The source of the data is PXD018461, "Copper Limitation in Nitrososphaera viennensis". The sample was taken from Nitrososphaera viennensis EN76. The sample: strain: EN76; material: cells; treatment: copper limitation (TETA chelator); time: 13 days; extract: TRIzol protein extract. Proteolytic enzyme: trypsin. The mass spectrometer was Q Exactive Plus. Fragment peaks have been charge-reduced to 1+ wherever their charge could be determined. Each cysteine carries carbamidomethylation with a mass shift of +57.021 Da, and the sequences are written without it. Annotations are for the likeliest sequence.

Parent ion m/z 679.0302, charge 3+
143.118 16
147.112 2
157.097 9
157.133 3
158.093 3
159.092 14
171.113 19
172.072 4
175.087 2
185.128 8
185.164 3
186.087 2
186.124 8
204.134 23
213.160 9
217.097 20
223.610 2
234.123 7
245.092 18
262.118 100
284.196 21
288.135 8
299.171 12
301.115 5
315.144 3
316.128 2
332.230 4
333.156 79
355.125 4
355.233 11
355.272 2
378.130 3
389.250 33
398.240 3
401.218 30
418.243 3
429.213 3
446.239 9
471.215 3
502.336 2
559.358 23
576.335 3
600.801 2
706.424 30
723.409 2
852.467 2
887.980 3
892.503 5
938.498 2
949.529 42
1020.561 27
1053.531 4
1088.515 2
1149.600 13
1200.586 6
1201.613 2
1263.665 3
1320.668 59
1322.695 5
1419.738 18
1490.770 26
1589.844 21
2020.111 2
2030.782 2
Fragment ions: y1 +K 147.112 | y2 +G 204.134 | y3 +K 332.230 | y4 +G 389.250 | y5 +I 502.336 | y6 +G 559.358 | y7 +F 706.424 | y8 +W 892.503 | y9 +G 949.529 | y10 +A 1020.561 | y11 +E 1149.600 | y13 +GN 1320.668 | y14 +V 1419.738 | y15 +A 1490.770 | y16 +V 1589.844 | b2 +FN 262.118 | b3 +A 333.156 | b4 +L 446.239 | y2-H2O 186.124 | b2-NH3 245.092 | b3-H2O 315.144 | b3-NH3 316.128 | b4-NH3 429.213 | a2 234.123 | a4 418.243 | int VA-CO 143.118 | int VG 157.097 | int AL-CO 157.133 | int NA-CO 158.093 | int VA 171.113 | int GN 172.072 | int AL 185.128 | int LV-CO 185.164 | int NA 186.087 | int LV 213.160 | int ALV 284.196 | int NAL 299.171 | int GNE 301.115 | int ALVA 355.233 | int NALV 398.240 | Imm-W 159.092
Candidate: FNALVAVGNEAGWFGIGKGK, 0.99
PTMs: none
Elemental formula: C95H143N25O25
Monoisotopic mass: 2034.0687 Da
Precursor error: +0.0 ppm
Intensity explained: 86%
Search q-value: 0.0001
Species: Nitrososphaera viennensis